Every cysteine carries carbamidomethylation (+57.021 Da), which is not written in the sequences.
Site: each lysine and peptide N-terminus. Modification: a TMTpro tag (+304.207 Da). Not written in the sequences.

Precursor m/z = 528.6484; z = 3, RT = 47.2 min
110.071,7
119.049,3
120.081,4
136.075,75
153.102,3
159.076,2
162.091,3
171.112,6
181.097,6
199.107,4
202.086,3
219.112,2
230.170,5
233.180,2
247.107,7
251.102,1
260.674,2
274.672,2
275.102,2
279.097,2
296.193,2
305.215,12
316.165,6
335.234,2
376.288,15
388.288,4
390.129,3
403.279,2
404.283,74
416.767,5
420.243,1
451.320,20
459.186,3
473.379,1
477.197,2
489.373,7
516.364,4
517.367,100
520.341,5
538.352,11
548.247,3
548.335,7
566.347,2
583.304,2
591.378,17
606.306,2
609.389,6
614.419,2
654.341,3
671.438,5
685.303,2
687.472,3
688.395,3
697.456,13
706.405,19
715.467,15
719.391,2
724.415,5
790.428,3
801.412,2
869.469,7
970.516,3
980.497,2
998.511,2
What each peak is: no ion series assigned
Putative peptide: no peptide assigned
Neutral mass: 1582.923 Da

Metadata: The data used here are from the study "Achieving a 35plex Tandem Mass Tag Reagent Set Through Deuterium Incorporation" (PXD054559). The biological source of the sample is Homo sapiens. Experimental condition: material: cells. Enzyme: trypsin. Fragmented by HCD.